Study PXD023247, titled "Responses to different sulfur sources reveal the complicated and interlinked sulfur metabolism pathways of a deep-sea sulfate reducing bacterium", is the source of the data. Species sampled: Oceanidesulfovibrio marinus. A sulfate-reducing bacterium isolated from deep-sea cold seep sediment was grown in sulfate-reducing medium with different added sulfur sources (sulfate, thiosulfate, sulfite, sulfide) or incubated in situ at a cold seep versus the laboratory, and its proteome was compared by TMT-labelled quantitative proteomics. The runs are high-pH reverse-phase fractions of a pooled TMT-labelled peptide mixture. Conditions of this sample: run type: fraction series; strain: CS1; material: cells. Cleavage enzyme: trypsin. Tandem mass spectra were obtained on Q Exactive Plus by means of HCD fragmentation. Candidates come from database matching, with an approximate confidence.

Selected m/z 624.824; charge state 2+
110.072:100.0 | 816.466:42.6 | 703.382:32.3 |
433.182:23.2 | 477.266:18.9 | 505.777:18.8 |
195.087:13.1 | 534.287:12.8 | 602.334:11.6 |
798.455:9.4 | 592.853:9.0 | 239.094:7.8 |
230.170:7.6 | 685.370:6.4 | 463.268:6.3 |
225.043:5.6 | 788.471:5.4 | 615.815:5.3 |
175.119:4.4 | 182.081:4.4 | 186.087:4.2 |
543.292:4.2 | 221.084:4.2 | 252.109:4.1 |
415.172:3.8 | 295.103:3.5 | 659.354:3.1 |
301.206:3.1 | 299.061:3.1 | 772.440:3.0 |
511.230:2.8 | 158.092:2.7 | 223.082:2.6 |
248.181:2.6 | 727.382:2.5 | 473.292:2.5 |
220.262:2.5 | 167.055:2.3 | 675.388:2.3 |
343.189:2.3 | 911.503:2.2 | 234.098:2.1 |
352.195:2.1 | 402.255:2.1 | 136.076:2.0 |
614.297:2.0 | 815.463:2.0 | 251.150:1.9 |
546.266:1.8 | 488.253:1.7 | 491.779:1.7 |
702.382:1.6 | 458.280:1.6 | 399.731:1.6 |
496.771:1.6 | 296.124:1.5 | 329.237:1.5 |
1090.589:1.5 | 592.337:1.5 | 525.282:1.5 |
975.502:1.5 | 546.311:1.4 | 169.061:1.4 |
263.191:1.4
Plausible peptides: {"(+229.16)-ATAETLHGGY": "99%"}
Modifications: a TMT 6/10/11-plex tag on the N-terminus; Calculated monoisotopic mass: 1247.6349 Da; Bond coverage: 9 of 9; Taxon: Oceanidesulfovibrio marinus; Observed mass: 1247.633 Da; Order taken from the database: none
Peak annotations:
110.072:100.0 [immonium H] | 816.466:42.6 [b6] | 703.382:32.3 [b5] |
433.182:23.2 [y4] | 477.266:18.9 [b7²⁺] | 505.777:18.8 [b8²⁺] |
195.087:13.1 [int(HG)] | 534.287:12.8 [b9²⁺] | 602.334:11.6 [b4] |
798.455:9.4 [b6-H2O] | 592.853:9.0 [unassigned] | 239.094:7.8 [unassigned] |
230.170:7.6 [whole tag] | 685.370:6.4 [b5-H2O] | 463.268:6.3 [unassigned] |
225.043:5.6 [unassigned] | 788.471:5.4 [a6] | 615.815:5.3 [p-H2O²⁺] |
175.119:4.4 [unassigned] | 182.081:4.4 [y1] | 186.087:4.2 [unassigned] |
543.292:4.2 [unassigned] | 221.084:4.2 [unassigned] | 252.109:4.1 [int(HGG)] |
415.172:3.8 [y4-H2O] | 295.103:3.5 [unassigned] | 659.354:3.1 [unassigned] |
301.206:3.1 [b1] | 299.061:3.1 [unassigned] | 772.440:3.0 [unassigned] |
511.230:2.8 [unassigned] | 158.092:2.7 [unassigned] | 223.082:2.6 [unassigned] |
248.181:2.6 [unassigned] | 727.382:2.5 [unassigned] | 473.292:2.5 [b3] |
220.262:2.5 [unassigned] | 167.055:2.3 [unassigned] | 675.388:2.3 [a5] |
343.189:2.3 [unassigned] | 911.503:2.2 [unassigned] | 234.098:2.1 [unassigned] |
352.195:2.1 [int(TLH)] | 402.255:2.1 [b2] | 136.076:2.0 [immonium Y] |
614.297:2.0 [unassigned] | 815.463:2.0 [unassigned] | 251.150:1.9 [int(LH)] |
546.266:1.8 [y5] | 488.253:1.7 [unassigned] | 491.779:1.7 [unassigned] |
702.382:1.6 [unassigned] | 458.280:1.6 [unassigned] | 399.731:1.6 [unassigned] |
496.771:1.6 [b8-H2O²⁺] | 296.124:1.5 [y3] | 329.237:1.5 [unassigned] |
1090.589:1.5 [unassigned] | 592.337:1.5 [unassigned] | 525.282:1.5 [b9-H2O²⁺] |
975.502:1.5 [unassigned] | 546.311:1.4 [unassigned] | 169.061:1.4 [unassigned] |
263.191:1.4 [unassigned]